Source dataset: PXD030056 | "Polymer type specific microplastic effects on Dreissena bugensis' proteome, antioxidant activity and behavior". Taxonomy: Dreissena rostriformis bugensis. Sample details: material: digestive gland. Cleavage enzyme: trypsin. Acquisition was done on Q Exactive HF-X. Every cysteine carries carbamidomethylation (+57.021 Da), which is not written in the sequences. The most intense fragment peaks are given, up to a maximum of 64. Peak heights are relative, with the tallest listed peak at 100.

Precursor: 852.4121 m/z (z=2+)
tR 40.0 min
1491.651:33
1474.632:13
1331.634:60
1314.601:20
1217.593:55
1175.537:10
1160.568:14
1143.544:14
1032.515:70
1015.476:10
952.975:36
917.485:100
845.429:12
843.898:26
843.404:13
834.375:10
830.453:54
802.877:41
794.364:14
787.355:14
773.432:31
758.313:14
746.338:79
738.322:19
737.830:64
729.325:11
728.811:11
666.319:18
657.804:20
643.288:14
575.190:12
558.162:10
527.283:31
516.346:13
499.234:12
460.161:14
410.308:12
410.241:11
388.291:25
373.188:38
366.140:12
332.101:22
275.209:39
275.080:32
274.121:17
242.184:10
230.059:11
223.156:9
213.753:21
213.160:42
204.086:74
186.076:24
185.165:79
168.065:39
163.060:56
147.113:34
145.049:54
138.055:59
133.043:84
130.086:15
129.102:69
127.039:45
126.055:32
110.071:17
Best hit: VLCNGQDSGPCQLKK
How sure: firm
Calculated mass: 1702.8131 Da; Share of listed intensity explained: 66%; Backbone bonds with an ion: 13 of 14; From protein: MD-2-related lipid-recognition domain-containing protein (DPMN_088796, A0A9D4QY75); Residues: 36-50
Annotation:
917.485	y8
133.043	imm(C(cam))
746.338	y13^2
185.165	a2
1032.515	y9
129.102	y1-H2O
737.830	y13-NH3^2
1331.634	y12
1217.593	y11
830.453	y7
213.160	b2
802.877	y14^2
275.209	y2
373.188	b3
147.113	y1
1491.651	y13
275.080	internal CN
773.432	y6
843.898	precursor-NH3^2
388.291	y3
332.101	internal CNG
1314.601	y12-NH3
657.804	y12-NH3^2
666.319	y12^2
274.121	internal LC
130.086	y1-NH3
794.364	y14-NH3^2
1143.544	y10-NH3
1160.568	y10
460.161	internal CNGQ
516.346	y4
843.404	precursor-H2O^2
1474.632	y13-NH3
499.234	internal PCQL
242.184	internal LK
1015.476	y9-NH3